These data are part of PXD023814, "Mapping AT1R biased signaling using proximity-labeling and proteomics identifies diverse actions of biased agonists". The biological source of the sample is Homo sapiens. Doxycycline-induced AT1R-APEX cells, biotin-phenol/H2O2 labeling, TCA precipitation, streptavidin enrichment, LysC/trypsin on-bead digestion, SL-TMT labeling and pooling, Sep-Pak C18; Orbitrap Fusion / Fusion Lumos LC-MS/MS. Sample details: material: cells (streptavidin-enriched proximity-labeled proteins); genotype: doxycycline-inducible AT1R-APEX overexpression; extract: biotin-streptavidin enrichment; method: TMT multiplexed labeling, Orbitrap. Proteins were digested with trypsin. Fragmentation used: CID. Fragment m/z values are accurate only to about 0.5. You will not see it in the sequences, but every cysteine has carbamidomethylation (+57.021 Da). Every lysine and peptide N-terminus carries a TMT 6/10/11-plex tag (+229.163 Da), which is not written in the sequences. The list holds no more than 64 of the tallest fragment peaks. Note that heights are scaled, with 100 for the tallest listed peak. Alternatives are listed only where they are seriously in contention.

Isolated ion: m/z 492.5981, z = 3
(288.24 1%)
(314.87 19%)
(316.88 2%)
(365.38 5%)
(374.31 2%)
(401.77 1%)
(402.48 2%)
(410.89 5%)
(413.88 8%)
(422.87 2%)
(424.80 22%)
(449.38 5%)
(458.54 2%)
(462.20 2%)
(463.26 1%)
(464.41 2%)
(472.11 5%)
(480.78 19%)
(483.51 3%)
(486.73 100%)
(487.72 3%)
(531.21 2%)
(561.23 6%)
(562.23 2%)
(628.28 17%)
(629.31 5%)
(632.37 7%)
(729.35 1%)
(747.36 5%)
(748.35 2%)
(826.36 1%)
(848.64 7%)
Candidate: TMVADTPENLR (prob. 99%)
Molecular formula: C59[13C]4H107N16[15N]O21S
Matched intensity: 72%
Backbone bonds with an ion: 6 of 10
From protein: LIM and SH3 domain protein 1 (LASP1, Q14847)
Organism: Homo sapiens
Measured neutral mass: 1474.772 Da
Termini: one end was not made by the enzyme
Order not fixed by the main ion series: T1-M2, E8-R11
Fragment matches:
* 486.73 = prec-H2O^3
* 424.80 = b6^2
* 314.87 = y5^2
* 628.28 = y5
* 632.37 = b4
* 561.23 = b3
* 629.31 = y5 isotope
* 747.36 = b5
* 462.20 = b2
* 422.87 = y7^2
* 374.31 = b5^2
* 531.21 = y4
* 748.35 = b5 isotope
* 562.23 = b3 isotope